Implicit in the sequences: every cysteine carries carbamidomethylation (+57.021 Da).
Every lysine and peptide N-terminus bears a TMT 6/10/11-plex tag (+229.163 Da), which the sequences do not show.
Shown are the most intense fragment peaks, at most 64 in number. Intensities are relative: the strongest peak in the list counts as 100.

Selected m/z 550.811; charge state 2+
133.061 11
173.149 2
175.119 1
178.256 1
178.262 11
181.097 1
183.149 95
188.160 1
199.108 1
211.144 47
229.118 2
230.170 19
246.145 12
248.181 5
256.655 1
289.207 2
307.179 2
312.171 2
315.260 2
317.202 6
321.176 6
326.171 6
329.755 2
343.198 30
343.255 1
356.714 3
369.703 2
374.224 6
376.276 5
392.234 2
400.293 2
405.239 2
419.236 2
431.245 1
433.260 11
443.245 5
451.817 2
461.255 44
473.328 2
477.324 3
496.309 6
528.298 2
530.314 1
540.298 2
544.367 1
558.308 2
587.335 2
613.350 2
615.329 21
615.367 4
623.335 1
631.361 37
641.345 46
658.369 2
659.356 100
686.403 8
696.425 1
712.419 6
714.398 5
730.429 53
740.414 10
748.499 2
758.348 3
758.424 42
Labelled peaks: 659.356 [b5], 183.149 [int(PI-CO)], 730.429 [a6], 211.144 [int(PI)], 641.345 [b5-H2O], 461.255 [b3], 758.424 [b6], 631.361 [a5], 343.198 [y3], 230.170 [whole tag], 246.145 [y2], 433.260 [a3], 133.061 [y1], 740.414 [b6-H2O], 374.224 [b2], 326.171 [y3-NH3], 317.202 [b1], 443.245 [b3-H2O], 289.207 [a1], 558.308 [b4], 229.118 [y2-NH3], 540.298 [b4-H2O], 623.335 [y6-NH3], 181.097 [int(PT-H2O)], 530.314 [a4], 199.108 [int(PT)]
Ranked matches:
1) SGSPTVPIN: 99%
Chemical formula: C45[13C]4H82N11[15N]O16; Theoretical neutral mass: 1099.6076 Da; Bonds covered: 8 of 8; Neutral mass: 1099.607 Da; Order not fixed by the main ion series: none

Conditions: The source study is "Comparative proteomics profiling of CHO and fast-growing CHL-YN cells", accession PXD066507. Taxonomy: Cricetulus griseus. Experimental condition: tmt channels: CHO-K1-IgG cells, CHL-YN-IgG cells, lung tissue (triplicates); fraction: 23. The protease used was trypsin. Mass spectrometer: Orbitrap Fusion Lumos. Fragmentation method: HCD.